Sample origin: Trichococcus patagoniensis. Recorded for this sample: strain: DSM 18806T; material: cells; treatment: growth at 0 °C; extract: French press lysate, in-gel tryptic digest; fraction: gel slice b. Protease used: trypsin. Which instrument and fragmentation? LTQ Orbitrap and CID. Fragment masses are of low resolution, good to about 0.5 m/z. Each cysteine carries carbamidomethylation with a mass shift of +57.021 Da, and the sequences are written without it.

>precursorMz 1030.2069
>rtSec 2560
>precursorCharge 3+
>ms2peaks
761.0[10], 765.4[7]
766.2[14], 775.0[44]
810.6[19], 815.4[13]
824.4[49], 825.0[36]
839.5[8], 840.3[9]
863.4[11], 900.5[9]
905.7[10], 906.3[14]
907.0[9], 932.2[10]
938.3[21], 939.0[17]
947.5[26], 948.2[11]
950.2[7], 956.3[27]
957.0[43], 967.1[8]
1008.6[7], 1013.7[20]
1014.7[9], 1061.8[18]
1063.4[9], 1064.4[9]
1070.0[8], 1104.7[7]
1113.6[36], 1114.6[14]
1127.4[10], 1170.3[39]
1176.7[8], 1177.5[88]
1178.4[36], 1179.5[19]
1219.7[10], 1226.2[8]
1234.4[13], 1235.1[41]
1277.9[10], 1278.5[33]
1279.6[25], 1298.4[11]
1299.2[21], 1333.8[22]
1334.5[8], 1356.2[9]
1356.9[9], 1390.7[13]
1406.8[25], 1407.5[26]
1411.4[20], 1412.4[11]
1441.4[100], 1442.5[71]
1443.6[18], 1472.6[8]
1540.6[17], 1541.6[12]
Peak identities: 765.4 (y6); 775.0 (b13 2+); 815.4 (b14-H2O 2+); 824.4 (b14 2+); 839.5 (y14 2+); 863.4 (b7); 905.7 (b15 2+); 938.3 (y24 3+); 947.5 (b16-H2O 2+); 957.0 (b16 2+); 967.1 (y8); 1013.7 (y17 2+); 1063.4 (b9); 1070.0 (y18 2+); 1113.6 (y19 2+); 1170.3 (y20 2+); 1177.5 (y10); 1178.4 (y10 13C); 1219.7 (b21 2+); 1234.4 (y21 2+); 1278.5 (y11); 1279.6 (y11 13C); 1298.4 (y22 2+); 1333.8 (b23 2+); 1356.2 (y23 2+); 1406.8 (y24 2+); 1411.4 (b12); 1412.4 (b12 13C); 1441.4 (y12); 1442.5 (y12 13C); 1540.6 (y13); 1541.6 (y13 13C)
Potential peptides: {"YITDKEISLGYQHVYTPIMANVELYK": "almost certain"}
Formula: C143H218N32O42S; Monoisotopic mass: 3087.5627 Da; Share of listed intensity explained: 65%; Taxon: Trichococcus patagoniensis; Observed mass: 3087.599 Da